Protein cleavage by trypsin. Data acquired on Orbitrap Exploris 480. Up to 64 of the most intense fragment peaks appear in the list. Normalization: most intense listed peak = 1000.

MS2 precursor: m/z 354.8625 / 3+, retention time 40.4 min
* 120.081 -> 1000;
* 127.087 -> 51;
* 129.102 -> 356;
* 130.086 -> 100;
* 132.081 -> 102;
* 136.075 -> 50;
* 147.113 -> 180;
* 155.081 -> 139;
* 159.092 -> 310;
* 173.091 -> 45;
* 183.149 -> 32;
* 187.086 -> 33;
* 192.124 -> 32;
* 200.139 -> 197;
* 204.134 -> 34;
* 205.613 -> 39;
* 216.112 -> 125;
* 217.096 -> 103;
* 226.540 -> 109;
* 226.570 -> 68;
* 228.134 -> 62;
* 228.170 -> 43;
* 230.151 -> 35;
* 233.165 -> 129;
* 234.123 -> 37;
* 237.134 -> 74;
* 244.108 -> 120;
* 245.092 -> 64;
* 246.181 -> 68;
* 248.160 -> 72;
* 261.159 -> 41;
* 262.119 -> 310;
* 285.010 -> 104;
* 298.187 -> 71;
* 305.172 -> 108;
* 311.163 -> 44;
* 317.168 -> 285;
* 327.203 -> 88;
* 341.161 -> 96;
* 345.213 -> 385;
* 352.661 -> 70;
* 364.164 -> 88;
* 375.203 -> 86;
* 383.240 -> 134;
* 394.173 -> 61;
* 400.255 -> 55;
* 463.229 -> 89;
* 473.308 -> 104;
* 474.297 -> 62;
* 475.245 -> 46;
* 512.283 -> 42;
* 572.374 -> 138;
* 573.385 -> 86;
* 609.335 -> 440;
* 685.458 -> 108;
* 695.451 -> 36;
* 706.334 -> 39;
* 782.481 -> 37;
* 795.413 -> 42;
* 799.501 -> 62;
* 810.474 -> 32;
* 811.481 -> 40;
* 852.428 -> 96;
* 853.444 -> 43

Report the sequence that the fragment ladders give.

With m/z 354.8625 and charge 3+, the precursor has a neutral mass of 1061.566 Da.

Starting from water plus a proton (19.018), the y series reads from the C-terminus:
y1 147.113: +128.095 = K
y2 246.181: +99.068 = V
y3 383.240: +137.059 = H
y4 512.283: +129.043 = E
y5 609.335: +97.052 = P
y6 795.413: +186.078 = W
Beyond the last y ion, up to the whole peptide (MH+): 267.16 = residues not identified by this step

So far the sequence reads {267.16}WPEHVK, with masses in place of the unread parts.

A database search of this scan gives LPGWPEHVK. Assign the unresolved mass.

LPG weighs 267.158, for the gap of 267.16.
Whole peptide: calculated 1061.566 Da, measured 1061.566.

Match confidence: 0.99
Peak annotations:
129.10  y1-H2O
130.09  y1-NH3
147.11  y1
159.09  imm(W)
183.15  a2
192.12  y3(2+)
228.17  y2-H2O
246.18  y2
305.17  y5(2+)
317.17  y8(3+)
341.16  int. PGW
364.16  int. PEH
383.24  y3
463.23  int. PEHV
475.25  y8(2+)
512.28  y4
609.34  y5
795.41  y6
Likely interfering peptide: LFNIVKPTK, charge 3, m/z 353.89; its peaks: y2 248.16, b2 261.16, y3 345.21, b3 375.20, y4 473.31, y5 572.37, y6 685.46, y7 799.50